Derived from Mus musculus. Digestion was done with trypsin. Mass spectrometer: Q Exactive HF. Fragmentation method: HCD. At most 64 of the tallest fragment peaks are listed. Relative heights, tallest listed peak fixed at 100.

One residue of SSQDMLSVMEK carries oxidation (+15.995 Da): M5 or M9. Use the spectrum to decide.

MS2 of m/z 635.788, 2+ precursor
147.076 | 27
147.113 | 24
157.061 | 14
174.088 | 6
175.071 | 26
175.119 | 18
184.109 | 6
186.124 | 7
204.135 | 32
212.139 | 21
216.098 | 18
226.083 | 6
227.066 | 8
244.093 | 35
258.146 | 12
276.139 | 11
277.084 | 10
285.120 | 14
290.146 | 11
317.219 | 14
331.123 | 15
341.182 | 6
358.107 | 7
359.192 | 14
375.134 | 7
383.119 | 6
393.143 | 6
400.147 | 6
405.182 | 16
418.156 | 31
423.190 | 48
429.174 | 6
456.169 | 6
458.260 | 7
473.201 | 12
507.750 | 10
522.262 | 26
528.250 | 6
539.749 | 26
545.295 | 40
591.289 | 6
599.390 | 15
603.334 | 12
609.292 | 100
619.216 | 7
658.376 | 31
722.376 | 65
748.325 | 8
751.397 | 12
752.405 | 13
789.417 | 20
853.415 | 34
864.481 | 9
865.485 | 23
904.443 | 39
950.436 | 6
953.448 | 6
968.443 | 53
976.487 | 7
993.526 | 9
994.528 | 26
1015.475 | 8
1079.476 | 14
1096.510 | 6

The modification is on M9: SSQDMLSVM[+15.9949]EK. y3 at 423.190, y5 at 609.292 and y6 at 722.376 can be explained by M9 but not by M5.

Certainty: 0.99
Fragment matches: 147.076 is a2 | 147.113 is y1 | 157.061 is b2-H2O | 175.071 is b2 | 216.098 is internal SQ | 244.093 is internal QD | 258.146 is y2-H2O | 277.084 is internal M[+15.9949]E | 285.120 is b3-H2O | 331.123 is internal SQD | 359.192 is y3-CH4SO | 375.134 is internal QDM | 400.147 is b4-H2O | 405.182 is y3-H2O | 418.156 is b4 | 423.190 is y3 | 458.260 is y4-CH4SO | 522.262 is y4 | 539.749 is y9-H2O++ | 545.295 is y5-CH4SO | 609.292 is y5 | 658.376 is y6-CH4SO | 722.376 is y6 | 789.417 is y7-CH4SO | 853.415 is y7 | 904.443 is y8-CH4SO | 950.436 is y8-H2O | 968.443 is y8 | 1079.476 is y9-NH3 | 1096.510 is y9
Likely interfering peptide: M[+15.9949]KEIAEAYLGK/2 at m/z 634.83, with 204.135 is y2 | 276.139 is b2 | 317.219 is y3 | 751.397 is y7 | 864.481 is y8 | 993.526 is y9